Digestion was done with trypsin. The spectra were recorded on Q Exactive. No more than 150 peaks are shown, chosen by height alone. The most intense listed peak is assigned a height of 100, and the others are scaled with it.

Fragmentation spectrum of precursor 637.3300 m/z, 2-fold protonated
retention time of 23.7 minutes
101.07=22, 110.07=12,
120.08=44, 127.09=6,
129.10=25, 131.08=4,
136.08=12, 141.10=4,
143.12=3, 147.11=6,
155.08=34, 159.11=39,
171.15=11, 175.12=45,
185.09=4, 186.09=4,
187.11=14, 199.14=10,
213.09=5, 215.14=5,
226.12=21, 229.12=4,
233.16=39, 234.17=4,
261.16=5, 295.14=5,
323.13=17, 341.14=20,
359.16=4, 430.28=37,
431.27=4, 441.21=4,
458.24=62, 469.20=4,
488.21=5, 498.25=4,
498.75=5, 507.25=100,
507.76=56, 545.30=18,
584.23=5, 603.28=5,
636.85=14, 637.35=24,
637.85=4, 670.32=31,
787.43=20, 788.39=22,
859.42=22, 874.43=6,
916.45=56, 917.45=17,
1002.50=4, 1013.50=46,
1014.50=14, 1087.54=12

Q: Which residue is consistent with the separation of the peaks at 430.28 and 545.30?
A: The gap amounts to 115.02; the matching residue is aspartate (D) at residue mass 115.03.

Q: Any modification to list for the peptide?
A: None.

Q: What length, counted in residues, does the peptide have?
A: The peptide is 12 residues long.

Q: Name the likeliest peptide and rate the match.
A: FIPGANEDGVVR
Confidence: 99%

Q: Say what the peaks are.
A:
120.08 immonium F
127.09 internal PG-CO
155.08 internal PG
171.15 internal VV-CO
175.12 y1
186.09 internal AN
199.14 internal VV
226.12 internal PGA
233.16 a2
234.17 a2 M+1
261.16 b2
430.28 y4
469.20 internal PGANE
498.25 y10-H2O++
498.75 y10-H2O++ M+1
507.25 y10++
507.76 y10++ M+1
545.30 y5
584.23 internal PGANED
788.39 y7
859.42 y8
916.45 y9
917.45 y9 M+1
1013.50 y10
1014.50 y10 M+1

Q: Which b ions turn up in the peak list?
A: b2.